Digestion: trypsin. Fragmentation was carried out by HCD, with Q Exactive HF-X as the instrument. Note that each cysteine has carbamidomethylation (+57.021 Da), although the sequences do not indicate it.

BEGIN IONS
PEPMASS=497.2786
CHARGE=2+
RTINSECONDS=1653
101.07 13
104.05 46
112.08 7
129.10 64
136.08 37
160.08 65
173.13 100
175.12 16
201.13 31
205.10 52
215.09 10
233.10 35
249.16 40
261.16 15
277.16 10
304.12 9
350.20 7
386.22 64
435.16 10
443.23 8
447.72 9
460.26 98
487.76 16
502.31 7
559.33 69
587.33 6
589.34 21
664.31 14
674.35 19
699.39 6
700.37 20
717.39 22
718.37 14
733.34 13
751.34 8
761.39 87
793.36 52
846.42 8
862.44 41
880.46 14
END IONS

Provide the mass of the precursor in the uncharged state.
First m/z − 1.00728, then × 2: 992.543 Da.

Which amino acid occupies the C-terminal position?
Lysine [K].

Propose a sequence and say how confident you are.
IYQSGAINK (very strong, 99%)

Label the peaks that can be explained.
261.16 y2+
502.31 y5+
589.34 y6+
717.39 y7+
880.46 y8+
277.16 b2+
129.10 y1-H2O+
699.39 y7-H2O+
700.37 y7-NH3+
350.20 y7-H2O++
249.16 a2+
101.07 immonium Q
136.08 immonium Y
Likely co-fragmented peptide: MTSDVPSTR (2+), giving y1+ 175.12, b2+ 233.10, b4+ 435.16, y4+ 460.26, y5+ 559.33, y6+ 674.35, y7+ 761.39, y8+ 862.44